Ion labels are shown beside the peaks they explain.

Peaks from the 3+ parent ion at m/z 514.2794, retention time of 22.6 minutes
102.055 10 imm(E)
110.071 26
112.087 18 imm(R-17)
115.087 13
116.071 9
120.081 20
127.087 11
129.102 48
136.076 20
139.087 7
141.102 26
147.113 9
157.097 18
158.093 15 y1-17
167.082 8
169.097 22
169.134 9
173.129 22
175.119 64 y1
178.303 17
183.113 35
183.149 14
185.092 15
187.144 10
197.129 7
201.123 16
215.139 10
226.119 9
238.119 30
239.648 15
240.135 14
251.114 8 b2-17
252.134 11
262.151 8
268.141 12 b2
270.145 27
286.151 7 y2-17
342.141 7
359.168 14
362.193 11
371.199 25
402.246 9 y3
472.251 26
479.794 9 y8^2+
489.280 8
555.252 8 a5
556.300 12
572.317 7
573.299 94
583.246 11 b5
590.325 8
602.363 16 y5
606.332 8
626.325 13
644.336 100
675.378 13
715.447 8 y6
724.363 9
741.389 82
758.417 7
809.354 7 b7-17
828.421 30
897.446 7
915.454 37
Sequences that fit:
1. [Gln->pyro-Glu]-QREGESRLSLVQR, probability 90%
Formula: C63H109N23O22; Intensity explained: 17%; Bonds covered: 6 of 12; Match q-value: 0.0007; Order taken from the database: Q1-R2, E3-E5, S6-R7, S9-L10, V11-Q12

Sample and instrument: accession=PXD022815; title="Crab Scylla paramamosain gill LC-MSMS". Taxon: Scylla paramamosain. The digestion used trypsin. Measured on Orbitrap Fusion Lumos (HCD).